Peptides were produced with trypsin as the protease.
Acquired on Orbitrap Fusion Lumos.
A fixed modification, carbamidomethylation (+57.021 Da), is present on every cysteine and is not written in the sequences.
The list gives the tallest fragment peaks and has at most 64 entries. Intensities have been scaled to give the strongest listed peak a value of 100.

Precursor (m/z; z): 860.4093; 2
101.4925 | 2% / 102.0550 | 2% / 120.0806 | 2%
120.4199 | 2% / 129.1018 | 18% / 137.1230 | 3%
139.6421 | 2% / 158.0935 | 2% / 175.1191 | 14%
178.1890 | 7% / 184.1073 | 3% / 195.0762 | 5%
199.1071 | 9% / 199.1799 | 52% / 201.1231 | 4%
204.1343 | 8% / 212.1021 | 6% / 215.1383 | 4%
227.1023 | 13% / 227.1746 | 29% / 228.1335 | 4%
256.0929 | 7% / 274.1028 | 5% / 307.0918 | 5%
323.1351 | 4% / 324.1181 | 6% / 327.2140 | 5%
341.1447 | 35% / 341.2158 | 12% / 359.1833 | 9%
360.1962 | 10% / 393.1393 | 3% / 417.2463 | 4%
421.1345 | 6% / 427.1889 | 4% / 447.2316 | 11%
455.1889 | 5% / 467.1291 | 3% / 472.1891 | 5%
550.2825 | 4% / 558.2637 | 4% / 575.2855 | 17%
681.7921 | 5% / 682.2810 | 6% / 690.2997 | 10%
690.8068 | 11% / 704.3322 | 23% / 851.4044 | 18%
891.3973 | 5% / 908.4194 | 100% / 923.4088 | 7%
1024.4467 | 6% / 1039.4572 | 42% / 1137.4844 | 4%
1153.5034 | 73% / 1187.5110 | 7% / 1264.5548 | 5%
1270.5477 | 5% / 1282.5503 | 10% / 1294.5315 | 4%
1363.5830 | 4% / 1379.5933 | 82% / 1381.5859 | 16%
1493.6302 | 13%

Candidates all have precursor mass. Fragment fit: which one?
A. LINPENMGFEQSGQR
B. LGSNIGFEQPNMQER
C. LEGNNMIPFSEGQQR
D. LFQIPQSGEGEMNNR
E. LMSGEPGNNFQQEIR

Best fit: A

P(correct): 99%
Interpreted peaks: 102.06 -> imm(E), 120.08 -> imm(F), 158.09 -> y1-NH3, 175.12 -> y1, 184.11 -> internal-NP-CO, 199.11 -> internal-PE-CO, 199.18 -> a2, 212.10 -> internal-NP, 227.10 -> internal-PE, 227.17 -> b2, 228.13 -> internal-IN, 323.14 -> internal-NPE-H2O, 341.14 -> internal-NPE, 341.22 -> b3, 360.20 -> y3, 447.23 -> y4, 455.19 -> internal-NPEN, 550.28 -> b5-NH3, 558.26 -> y5-NH3, 575.29 -> y5, 681.79 -> y12-NH3++, 690.30 -> y12++, 690.81 -> y12++ isotope, 704.33 -> y6, 851.40 -> y7, 891.40 -> y8-NH3, 908.42 -> y8, 1039.46 -> y9, 1153.50 -> y10, 1264.55 -> y11-H2O, 1282.55 -> y11, 1379.59 -> y12, 1493.63 -> y13